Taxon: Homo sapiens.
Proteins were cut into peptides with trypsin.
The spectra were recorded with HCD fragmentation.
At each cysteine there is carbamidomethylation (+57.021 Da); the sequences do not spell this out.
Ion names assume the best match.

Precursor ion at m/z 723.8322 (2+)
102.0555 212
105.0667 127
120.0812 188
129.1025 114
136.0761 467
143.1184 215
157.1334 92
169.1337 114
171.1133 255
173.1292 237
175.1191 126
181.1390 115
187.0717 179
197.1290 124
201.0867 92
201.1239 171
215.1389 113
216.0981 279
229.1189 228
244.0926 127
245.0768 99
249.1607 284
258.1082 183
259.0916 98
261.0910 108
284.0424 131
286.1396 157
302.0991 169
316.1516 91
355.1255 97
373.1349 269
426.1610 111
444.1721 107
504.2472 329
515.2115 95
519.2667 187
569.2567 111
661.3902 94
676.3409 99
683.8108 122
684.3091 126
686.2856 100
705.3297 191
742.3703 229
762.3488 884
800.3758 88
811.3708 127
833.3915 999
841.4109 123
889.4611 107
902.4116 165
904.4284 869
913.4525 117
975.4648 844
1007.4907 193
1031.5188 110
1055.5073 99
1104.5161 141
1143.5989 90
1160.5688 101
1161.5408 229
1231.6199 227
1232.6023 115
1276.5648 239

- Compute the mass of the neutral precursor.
  Subtract 1.00728 from the m/z and multiply the result by 2: 1445.650 Da.

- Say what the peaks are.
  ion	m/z
y1 +R	175.1191
y4 +WAS	519.2667
y6 +GE	705.3297
y7 +G	762.3488
y8 +A	833.3915
y9 +A	904.4284
y10 +A	975.4648
y11 +E	1104.5161
y12 +G	1161.5408
y13 +D	1276.5648
b2 +VA	171.1133
b3 +D	286.1396
a2	143.1184
int AD	187.0717
int EA	201.0867
int ADG	244.0926
int GEA	258.1082
int DGE	302.0991
int ADGE	373.1349
imm(E)	102.0555

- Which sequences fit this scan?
  VADGEAAAGGEWASR (prob. 99%)

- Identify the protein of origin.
  Uncharacterized protein KIAA1671 (KIAA1671, Q9BY89), residues 420 to 434.

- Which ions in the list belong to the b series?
  b2 and b3.

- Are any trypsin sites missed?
  No missed cleavages.